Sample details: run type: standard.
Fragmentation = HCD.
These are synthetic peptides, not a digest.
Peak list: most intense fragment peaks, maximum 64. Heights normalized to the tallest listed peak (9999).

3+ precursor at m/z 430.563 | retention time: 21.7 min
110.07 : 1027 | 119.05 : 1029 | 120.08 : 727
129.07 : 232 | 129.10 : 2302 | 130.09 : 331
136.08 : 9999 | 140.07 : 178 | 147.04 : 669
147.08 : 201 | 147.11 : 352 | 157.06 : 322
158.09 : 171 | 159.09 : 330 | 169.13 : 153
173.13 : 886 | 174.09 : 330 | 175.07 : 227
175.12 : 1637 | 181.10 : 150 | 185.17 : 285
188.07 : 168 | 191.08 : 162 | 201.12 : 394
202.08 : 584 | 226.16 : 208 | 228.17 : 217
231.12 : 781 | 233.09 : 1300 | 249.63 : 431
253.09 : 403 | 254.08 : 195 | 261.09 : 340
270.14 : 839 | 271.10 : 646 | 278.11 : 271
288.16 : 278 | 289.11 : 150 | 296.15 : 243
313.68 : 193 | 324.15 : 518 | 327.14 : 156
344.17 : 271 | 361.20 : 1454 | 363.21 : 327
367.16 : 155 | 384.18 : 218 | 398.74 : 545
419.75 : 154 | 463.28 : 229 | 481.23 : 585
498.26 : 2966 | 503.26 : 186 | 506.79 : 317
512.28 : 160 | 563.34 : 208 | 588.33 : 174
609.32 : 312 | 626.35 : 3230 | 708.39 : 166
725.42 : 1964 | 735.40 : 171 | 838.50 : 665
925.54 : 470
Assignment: YNSSLVKHWR 99%
Modifications: none; Bonds covered: 8 of 9
Interpreted peaks: 110.07 imm. H; 136.08 imm. Y; 147.08 int. SS-CO; 157.06 int. SS-H2O; 158.09 y1-NH3+; 159.09 imm. W; 173.13 int. SL-CO; 174.09 int. NS-CO; 175.07 int. SS; 175.12 y1+; 201.12 int. SL; 202.08 int. NS; 228.17 int. VK; 249.63 y3++; 261.09 b2-NH3+; 270.14 int. SSL-H2O; 271.10 int. NSS-H2O; 278.11 b2+; 288.16 int. SSL; 289.11 int. NSS; 296.15 int. HW-CO; 313.68 y4++; 324.15 int. HW; 344.17 y2-NH3+; 361.20 y2+; 363.21 y5++; 419.75 y6++; 481.23 y3-NH3+; 498.26 y3+; 506.79 y8++; 609.32 y4-NH3+; 626.35 y4+; 708.39 y5-NH3+; 725.42 y5+; 838.50 y6+; 925.54 y7+